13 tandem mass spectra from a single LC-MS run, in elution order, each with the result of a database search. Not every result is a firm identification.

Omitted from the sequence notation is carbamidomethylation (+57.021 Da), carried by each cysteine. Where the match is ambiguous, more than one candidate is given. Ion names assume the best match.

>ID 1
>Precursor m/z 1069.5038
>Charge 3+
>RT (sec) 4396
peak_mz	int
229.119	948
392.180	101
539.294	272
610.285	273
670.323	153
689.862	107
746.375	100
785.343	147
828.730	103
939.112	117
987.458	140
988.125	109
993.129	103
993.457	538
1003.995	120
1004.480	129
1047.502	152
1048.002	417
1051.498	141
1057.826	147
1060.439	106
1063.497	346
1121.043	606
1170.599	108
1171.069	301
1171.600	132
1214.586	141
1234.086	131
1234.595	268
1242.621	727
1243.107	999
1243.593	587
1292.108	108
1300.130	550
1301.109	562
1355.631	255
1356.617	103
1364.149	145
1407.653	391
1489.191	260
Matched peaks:
m/z 229.119: b2
m/z 392.180: b3
m/z 539.294: y9++
m/z 746.375: y13++
m/z 993.129: y26+++
m/z 993.457: y26+++ iso1
m/z 1003.995: y17++
m/z 1047.502: y18++
m/z 1048.002: y18++ iso1
m/z 1063.497: prec-NH3+++
m/z 1121.043: y19++
m/z 1170.599: y20++
m/z 1234.086: y22-NH3++
m/z 1234.595: y22-NH3++ iso1
m/z 1242.621: y22++
m/z 1300.130: y23++
m/z 1355.631: y24-NH3++
m/z 1364.149: y24++
m/z 1407.653: y25++
m/z 1489.191: y26++
Peptide: VEYSQDGSVFSSYQHNGKDVIFTGNRDR as its M+1 isotope
How sure: 0.90
Theoretical neutral mass: 3204.4861 Da
Share of listed intensity explained: 59%
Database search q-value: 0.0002
Source protein: F5/8 type C domain-containing protein (NEMVEDRAFT_v1g129973, A7SSH2)
Residues: 463-490

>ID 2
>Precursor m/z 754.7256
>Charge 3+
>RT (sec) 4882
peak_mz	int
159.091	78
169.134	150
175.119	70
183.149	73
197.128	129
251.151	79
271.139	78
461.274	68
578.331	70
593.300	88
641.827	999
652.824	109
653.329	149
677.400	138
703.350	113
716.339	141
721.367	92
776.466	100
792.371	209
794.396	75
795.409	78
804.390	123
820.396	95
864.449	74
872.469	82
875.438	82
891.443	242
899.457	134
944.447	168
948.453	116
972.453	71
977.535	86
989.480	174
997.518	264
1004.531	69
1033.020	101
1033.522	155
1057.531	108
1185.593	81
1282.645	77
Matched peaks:
m/z 169.134: a2
m/z 197.128: b2
m/z 461.274: y4
m/z 578.331: b6
m/z 677.400: b7
m/z 721.367: y20+++
m/z 776.466: b8
m/z 792.371: y7
m/z 891.443: y8
m/z 1004.531: y9
m/z 1033.020: y19++
m/z 1033.522: y19++ iso1
Peptide: VPPNGLVVYCGTIVTDDGKEK as its M+1 isotope
How sure: 0.90
Theoretical neutral mass: 2260.1409 Da
Share of listed intensity explained: 28%
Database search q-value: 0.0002
Source protein: Eukaryotic peptide chain release factor subunit 1 (NEMVEDRAFT_v1g185421, A7S428)
Residues: 89-109

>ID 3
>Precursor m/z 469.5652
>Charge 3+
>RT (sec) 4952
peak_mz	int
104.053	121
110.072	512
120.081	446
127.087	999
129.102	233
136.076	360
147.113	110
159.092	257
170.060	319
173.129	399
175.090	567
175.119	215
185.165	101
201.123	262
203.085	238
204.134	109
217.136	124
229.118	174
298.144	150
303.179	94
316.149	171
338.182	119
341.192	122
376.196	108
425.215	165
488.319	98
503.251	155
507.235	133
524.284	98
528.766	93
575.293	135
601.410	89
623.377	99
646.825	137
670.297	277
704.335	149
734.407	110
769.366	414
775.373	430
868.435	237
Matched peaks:
m/z 104.053: imm M
m/z 110.072: imm H
m/z 120.081: imm F
m/z 129.102: y1-H2O
m/z 147.113: y1
m/z 175.090: a2
m/z 203.085: b2
m/z 204.134: y2
m/z 316.149: IDS internal
m/z 341.192: y3
m/z 575.293: y5
m/z 704.335: y6
m/z 775.373: y7
Peptide: AMIDSIAESFHGK as its M+1 isotope
How sure: 0.99
Theoretical neutral mass: 1404.6708 Da
Share of listed intensity explained: 37%
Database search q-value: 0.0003
Source protein: Mab-21-like HhH/H2TH-like domain-containing protein (NEMVEDRAFT_v1g199927, A7RP02)
Residues: 591-603

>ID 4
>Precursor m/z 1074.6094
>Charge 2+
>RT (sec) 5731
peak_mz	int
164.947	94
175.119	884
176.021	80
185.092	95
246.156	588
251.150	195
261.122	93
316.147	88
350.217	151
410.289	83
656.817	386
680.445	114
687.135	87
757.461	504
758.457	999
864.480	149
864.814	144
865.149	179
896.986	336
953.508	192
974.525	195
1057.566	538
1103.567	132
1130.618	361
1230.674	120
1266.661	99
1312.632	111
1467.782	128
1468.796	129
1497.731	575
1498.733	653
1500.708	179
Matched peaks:
m/z 175.119: y1
m/z 246.156: y2
m/z 680.445: b6
m/z 896.986: y18++
m/z 953.508: y19++
m/z 974.525: y10
m/z 1130.618: y12
m/z 1467.782: y15
m/z 1468.796: y15 iso1
Peptide: KILPIDTHVGVSIAGLTADAR as its M+1 isotope
How sure: 0.85
Next best: something else 0.15
Theoretical neutral mass: 2146.2110 Da
Share of listed intensity explained: 34%
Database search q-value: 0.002

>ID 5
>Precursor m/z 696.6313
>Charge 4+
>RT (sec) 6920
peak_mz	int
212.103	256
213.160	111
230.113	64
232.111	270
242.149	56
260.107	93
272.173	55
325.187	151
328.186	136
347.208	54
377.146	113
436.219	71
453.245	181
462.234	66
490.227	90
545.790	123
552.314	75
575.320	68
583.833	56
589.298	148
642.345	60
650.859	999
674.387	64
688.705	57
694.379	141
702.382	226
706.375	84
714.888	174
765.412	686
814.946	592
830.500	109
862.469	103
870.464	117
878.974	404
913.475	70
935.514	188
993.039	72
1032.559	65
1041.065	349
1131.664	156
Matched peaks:
m/z 212.103: PN internal
m/z 213.160: b2
m/z 230.113: TQ internal
m/z 242.149: LQ internal
m/z 272.173: y2
m/z 325.187: IPN internal
m/z 328.186: b3
m/z 377.146: DFGG internal
m/z 453.245: PNLQ internal
m/z 545.790: y9++
m/z 552.314: PNLQV internal
m/z 589.298: b6
m/z 642.345: y11-NH3++
m/z 650.859: y11++
m/z 674.387: a7
m/z 694.379: y18+++
m/z 702.382: b7
m/z 706.375: y12-NH3++
m/z 714.888: y12++
m/z 765.412: y13++
m/z 814.946: y14++
m/z 870.464: y15-NH3++
m/z 878.974: y15++
m/z 913.475: b9
m/z 935.514: y16++
m/z 1032.559: y18-NH3++
m/z 1041.065: y18++
Peptide: VLDFGGIPNLQVTQPITATQNFRPR as its M+1 isotope
How sure: 0.99
Theoretical neutral mass: 2781.4926 Da
Share of listed intensity explained: 82%
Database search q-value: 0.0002
Source protein: Small ribosomal subunit protein eS17 (NEMVEDRAFT_v1g192160, A7SPQ4)
Residues: 108-132

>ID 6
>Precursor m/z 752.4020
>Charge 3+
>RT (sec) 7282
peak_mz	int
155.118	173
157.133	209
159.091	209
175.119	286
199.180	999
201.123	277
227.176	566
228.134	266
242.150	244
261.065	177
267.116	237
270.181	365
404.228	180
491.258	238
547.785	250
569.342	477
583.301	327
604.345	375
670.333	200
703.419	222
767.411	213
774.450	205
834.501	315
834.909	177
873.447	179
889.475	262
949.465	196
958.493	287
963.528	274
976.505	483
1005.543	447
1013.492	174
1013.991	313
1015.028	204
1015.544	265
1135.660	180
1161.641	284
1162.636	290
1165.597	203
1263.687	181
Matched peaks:
m/z 175.119: y1
m/z 404.228: y4
m/z 491.258: y5
m/z 547.785: b10++
m/z 569.342: b5
m/z 583.301: b11++
m/z 604.345: y6
m/z 703.419: y7
m/z 774.450: y8
m/z 834.909: y17-NH3++
m/z 889.475: y9
m/z 958.493: y10-H2O
m/z 976.505: y10
m/z 1165.597: b11
Peptide: VRAEIPPAMEALSDAVISAGTR as its M+1 isotope
How sure: 0.98
Theoretical neutral mass: 2253.1787 Da
Share of listed intensity explained: 35%
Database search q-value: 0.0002
Source protein: Ran GTPase-activating protein 1 (NEMVEDRAFT_v1g218953, A7SXB3)
Residues: 95-116

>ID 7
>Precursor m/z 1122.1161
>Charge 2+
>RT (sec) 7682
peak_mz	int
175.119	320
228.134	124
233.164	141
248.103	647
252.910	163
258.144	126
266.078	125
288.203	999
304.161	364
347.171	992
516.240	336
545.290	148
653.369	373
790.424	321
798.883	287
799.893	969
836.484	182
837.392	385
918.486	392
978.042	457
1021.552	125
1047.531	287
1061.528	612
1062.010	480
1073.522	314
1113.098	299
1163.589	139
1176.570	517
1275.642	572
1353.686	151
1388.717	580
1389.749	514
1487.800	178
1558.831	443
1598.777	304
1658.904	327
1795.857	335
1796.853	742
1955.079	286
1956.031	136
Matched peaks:
m/z 175.119: y1
m/z 288.203: y2
m/z 653.369: y5
m/z 790.424: y6
m/z 836.484: b9-H2O
m/z 918.486: y8
m/z 978.042: y18++
m/z 1021.552: y19++
m/z 1047.531: y9
m/z 1113.098: prec-NH3++
m/z 1176.570: y10
m/z 1275.642: y11
m/z 1388.717: y12
m/z 1487.800: y13
m/z 1558.831: y14
m/z 1955.079: y18
Peptide: SLSPSLVAVLVEEGAHHLDLR as its M+1 isotope
How sure: 0.99
Theoretical neutral mass: 2241.2117 Da
Share of listed intensity explained: 42%
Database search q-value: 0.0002
Source protein: Lysosomal Pro-X carboxypeptidase (NEMVEDRAFT_v1g120931, A7SJW1)
Residues: 385-405

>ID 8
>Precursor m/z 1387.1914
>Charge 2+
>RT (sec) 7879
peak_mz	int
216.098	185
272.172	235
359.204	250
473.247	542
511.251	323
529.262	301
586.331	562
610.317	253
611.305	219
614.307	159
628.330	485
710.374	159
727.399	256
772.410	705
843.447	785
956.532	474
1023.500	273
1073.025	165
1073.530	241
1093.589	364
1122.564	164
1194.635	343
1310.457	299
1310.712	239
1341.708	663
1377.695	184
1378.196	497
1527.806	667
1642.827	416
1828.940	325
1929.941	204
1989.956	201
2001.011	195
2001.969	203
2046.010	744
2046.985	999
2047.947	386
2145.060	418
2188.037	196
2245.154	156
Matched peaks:
m/z 216.098: NT internal
m/z 272.172: y2
m/z 359.204: y3
m/z 473.247: y4
m/z 511.251: b5-H2O
m/z 529.262: b5
m/z 586.331: y5
m/z 610.317: b6-H2O
m/z 611.305: b6-NH3
m/z 628.330: b6
m/z 710.374: b7-NH3
m/z 727.399: b7
m/z 772.410: y6
m/z 843.447: y7
m/z 956.532: y8
m/z 1023.500: y18++
m/z 1073.025: y19++
m/z 1073.530: y19++ iso1
m/z 1093.589: y9
m/z 1122.564: y20++
m/z 1194.635: y10
m/z 1341.708: y11
m/z 1377.695: prec-H2O++
m/z 1378.196: prec-H2O++ iso1
m/z 1527.806: y13
m/z 1642.827: y14
m/z 1828.940: y16
m/z 1929.941: b18
m/z 2145.060: y19
Peptide: AINTEVVGCSVDSVFTHLAWINSPR as its M+1 isotope
How sure: 0.99
Theoretical neutral mass: 2771.3701 Da
Share of listed intensity explained: 74%
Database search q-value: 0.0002
Source protein: thioredoxin-dependent peroxiredoxin (NEMVEDRAFT_v1g188090, A7SC77)
Residues: 115-139

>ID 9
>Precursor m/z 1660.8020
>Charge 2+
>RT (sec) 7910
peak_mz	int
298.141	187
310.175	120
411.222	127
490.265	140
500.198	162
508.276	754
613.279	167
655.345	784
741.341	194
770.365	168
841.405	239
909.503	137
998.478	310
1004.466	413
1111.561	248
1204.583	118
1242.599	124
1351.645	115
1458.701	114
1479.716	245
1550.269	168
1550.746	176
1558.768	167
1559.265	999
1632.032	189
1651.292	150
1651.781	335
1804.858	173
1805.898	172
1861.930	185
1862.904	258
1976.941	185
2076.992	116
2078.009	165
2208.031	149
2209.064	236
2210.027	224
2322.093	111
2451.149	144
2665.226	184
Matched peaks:
m/z 298.141: PAE internal
m/z 310.175: y2
m/z 411.222: y3
m/z 490.265: y4-H2O
m/z 500.198: b5
m/z 508.276: y4
m/z 613.279: b6
m/z 655.345: y5
m/z 741.341: b7
m/z 770.365: y6
m/z 841.405: y7
m/z 998.478: b9
m/z 1004.466: y8
m/z 1111.561: b10
m/z 1204.583: y10
m/z 1242.599: b11
m/z 1351.645: y11
m/z 1479.716: y13
m/z 1550.269: y28-NH3++
m/z 1558.768: y28++
m/z 1559.265: y28++ iso1
m/z 1651.292: prec-NH3++
m/z 1651.781: prec-NH3++ iso1
m/z 1804.858: y16
m/z 2076.992: y19
m/z 2078.009: y19 iso1
m/z 2208.031: y20
Peptide: SDPAEIQKEIMTNGPVEGAFTVYADFPTYK as its M+2 isotope
How sure: 0.55
Next best: SDPAEIQKEIMTN[Deamidated]GPVEGAFTVYADFPTYK as its M+1 isotope 0.45
Deamidation and a 13C precursor both add about 1 Da.
Source protein: Peptidase C1A papain C-terminal domain-containing protein (NEMVEDRAFT_v1g191860, A7SNX0)
Residues: 157-186

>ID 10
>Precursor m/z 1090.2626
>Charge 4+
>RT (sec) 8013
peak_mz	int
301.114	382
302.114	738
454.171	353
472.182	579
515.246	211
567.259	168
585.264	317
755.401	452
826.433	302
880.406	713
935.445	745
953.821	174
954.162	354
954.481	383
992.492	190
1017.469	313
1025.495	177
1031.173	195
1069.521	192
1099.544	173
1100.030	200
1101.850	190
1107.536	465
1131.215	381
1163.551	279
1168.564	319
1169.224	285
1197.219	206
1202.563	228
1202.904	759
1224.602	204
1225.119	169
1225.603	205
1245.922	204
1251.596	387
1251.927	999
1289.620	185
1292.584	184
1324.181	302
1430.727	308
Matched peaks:
m/z 301.114: AND internal
m/z 302.114: b2
m/z 472.182: b4-H2O
m/z 585.264: b5-H2O
m/z 880.406: y8
m/z 935.445: y16++
m/z 1017.469: y9
m/z 1031.173: y27+++
m/z 1069.521: y28+++
m/z 1100.030: y19++
m/z 1107.536: y29+++
m/z 1131.215: y30+++
m/z 1168.564: y20++
m/z 1169.224: y31+++
m/z 1202.904: y32+++
m/z 1225.119: y21++
m/z 1251.927: y33+++
m/z 1289.620: y34+++
m/z 1292.584: y11
Peptide: DWSTLFTNANDQTNEGIIHN[Deamidated]TLPFFSVQFHPEHMGGPR as its M+2 isotope
How sure: 0.20
Next best: DWSTLFTNANDQTN[Deamidated]EGIIHNTLPFFSVQFHPEHMGGPR as its M+2 isotope 0.15; DWSTLFTNAN[Deamidated]DQTNEGIIHNTLPFFSVQFHPEHMGGPR as its M+2 isotope 0.15; DWSTLFTN[Deamidated]ANDQTNEGIIHNTLPFFSVQFHPEHMGGPR as its M+2 isotope 0.15; something else 0.35

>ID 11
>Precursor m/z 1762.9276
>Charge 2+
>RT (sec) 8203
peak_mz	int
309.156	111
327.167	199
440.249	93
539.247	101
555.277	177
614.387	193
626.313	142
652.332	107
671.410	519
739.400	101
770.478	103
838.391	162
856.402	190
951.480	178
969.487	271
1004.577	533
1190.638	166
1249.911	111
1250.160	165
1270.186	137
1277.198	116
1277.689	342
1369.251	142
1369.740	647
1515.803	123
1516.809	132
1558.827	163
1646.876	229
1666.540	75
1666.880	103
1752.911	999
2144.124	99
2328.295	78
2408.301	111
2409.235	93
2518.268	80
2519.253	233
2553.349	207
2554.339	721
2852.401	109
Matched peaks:
m/z 309.156: PTQ-H2O internal
m/z 327.167: PTQ internal
m/z 440.249: PTQI internal
m/z 539.247: b5-H2O
m/z 555.277: PTQID internal
m/z 614.387: y6
m/z 626.313: PTQIDA internal
m/z 652.332: b6-H2O
m/z 671.410: y7
m/z 770.478: y8
m/z 838.391: b8-H2O
m/z 856.402: b8
m/z 951.480: b9-H2O
m/z 969.487: b9
m/z 1004.577: y10
m/z 1190.638: y12
m/z 1277.689: y24++
m/z 1369.740: y26++
m/z 1515.803: y15
m/z 1516.809: y15 iso1
m/z 1646.876: y31++
m/z 1752.911: prec-H2O++
m/z 2144.124: y20
m/z 2519.253: b23
m/z 2554.339: y24
m/z 2852.401: b26
Peptide: ETPTQIDAIPEAITELQ[Deamidated]RPVEADFSVGPSGLIK as its M+2 isotope
How sure: 0.85
Next best: something else 0.15
Theoretical neutral mass: 3521.8141 Da
Share of listed intensity explained: 80%
Source protein: Vitellogenin (NEMVEDRAFT_v1g205229, A7S177)
Residues: 156-188

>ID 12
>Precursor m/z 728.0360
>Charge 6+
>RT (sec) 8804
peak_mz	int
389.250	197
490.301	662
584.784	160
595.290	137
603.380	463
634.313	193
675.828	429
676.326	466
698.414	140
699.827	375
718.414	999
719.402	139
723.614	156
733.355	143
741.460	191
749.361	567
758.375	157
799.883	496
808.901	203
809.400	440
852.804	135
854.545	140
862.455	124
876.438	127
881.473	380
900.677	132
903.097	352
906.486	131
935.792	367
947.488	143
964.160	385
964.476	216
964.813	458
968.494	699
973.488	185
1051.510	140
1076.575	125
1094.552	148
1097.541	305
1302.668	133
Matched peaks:
m/z 389.250: y3
m/z 490.301: y4
m/z 584.784: b11++
m/z 603.380: y5
m/z 634.313: b12++
m/z 675.828: b13-H2O++
m/z 676.326: b13-H2O++ iso1
m/z 718.414: y6
m/z 749.361: b14-H2O++
m/z 758.375: b14++
m/z 799.883: b15-H2O++
m/z 808.901: b15++
m/z 809.400: b15++ iso1
m/z 881.473: y7
m/z 935.792: b26+++
m/z 968.494: y8
m/z 973.488: b27+++
m/z 1051.510: b29+++
m/z 1097.541: y9
Peptide: VAAHIGSEHHEVTFTPEEGIQALHDVIYALESYDITTIR as its M+1 isotope
How sure: 0.90
Theoretical neutral mass: 4361.1604 Da
Share of listed intensity explained: 65%
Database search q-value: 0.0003
Source protein: Asparagine synthetase [glutamine-hydrolyzing] (NEMVEDRAFT_v1g163815, A7RXD3)
Residues: 299-337

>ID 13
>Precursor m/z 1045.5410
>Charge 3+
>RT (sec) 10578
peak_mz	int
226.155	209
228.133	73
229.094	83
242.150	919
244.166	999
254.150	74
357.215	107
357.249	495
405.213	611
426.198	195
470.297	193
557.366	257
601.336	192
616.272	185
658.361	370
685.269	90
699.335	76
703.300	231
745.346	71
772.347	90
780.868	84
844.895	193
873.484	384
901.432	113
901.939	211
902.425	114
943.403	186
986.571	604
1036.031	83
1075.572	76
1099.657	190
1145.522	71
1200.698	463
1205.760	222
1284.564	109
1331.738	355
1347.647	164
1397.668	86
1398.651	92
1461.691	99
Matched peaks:
m/z 226.155: y2-H2O
m/z 228.133: IN internal
m/z 229.094: NN internal
m/z 242.150: b2
m/z 244.166: y2
m/z 254.150: PGV internal
m/z 357.249: y3
m/z 405.213: b3
m/z 426.198: PGVGD internal
m/z 557.366: y5
m/z 658.361: b6
m/z 873.484: y8
m/z 986.571: y9
m/z 1099.657: y10
m/z 1200.698: y11
m/z 1331.738: y12
Peptide: IQYPGVGDSIDSDINNLMTILNMASLLPK as its M+2 isotope
How sure: 0.90
Theoretical neutral mass: 3131.5883 Da
Share of listed intensity explained: 67%
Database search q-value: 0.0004
Source protein: ABC1 atypical kinase-like domain-containing protein (NEMVEDRAFT_v1g110027, A7S9I4)
Residues: 163-191

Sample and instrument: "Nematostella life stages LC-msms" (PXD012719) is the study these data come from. Derived from Nematostella vectensis. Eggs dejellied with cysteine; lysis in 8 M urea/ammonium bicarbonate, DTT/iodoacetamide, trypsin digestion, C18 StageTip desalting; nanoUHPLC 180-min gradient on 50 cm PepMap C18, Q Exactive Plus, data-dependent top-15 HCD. Proteins were subjected to digestion with trypsin. The data were collected using HCD fragmentation.